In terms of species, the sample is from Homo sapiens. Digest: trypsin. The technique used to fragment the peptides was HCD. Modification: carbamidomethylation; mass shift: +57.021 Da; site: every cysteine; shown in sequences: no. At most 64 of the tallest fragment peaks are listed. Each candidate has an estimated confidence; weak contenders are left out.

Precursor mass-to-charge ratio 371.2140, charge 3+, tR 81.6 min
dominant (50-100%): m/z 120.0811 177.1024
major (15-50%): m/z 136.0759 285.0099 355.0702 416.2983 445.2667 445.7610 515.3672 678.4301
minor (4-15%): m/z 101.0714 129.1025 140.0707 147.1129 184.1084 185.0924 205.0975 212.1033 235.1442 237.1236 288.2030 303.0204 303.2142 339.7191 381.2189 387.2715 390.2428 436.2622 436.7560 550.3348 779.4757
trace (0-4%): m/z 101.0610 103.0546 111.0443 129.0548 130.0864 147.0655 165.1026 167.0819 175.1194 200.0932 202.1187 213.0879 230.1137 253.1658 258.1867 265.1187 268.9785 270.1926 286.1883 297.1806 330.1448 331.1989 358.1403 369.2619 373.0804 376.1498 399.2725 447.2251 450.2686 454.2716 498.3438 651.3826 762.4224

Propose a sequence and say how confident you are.
1. GFQTYVLRK: confident, 99%

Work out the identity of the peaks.
147.11 y1, 303.21 y2, 416.30 y3, 515.37 y4, 258.19 y4++, 678.43 y5, 339.72 y5++, 779.48 y6, 390.24 y6++, 454.27 y7++, 205.10 b2, 129.10 y1-H2O, 130.09 y1-NH3, 286.19 y2-NH3, 399.27 y3-NH3, 498.34 y4-NH3, 445.27 y7-H2O++, 445.76 y7-NH3++, 177.10 a2, 202.12 QT-CO internal, 212.10 QT-H2O internal, 230.11 QT internal, 237.12 TY-CO internal, 265.12 TY internal, 270.19 LR internal, 369.26 VLR internal, 101.07 imm(Q), 120.08 imm(F), 136.08 imm(Y)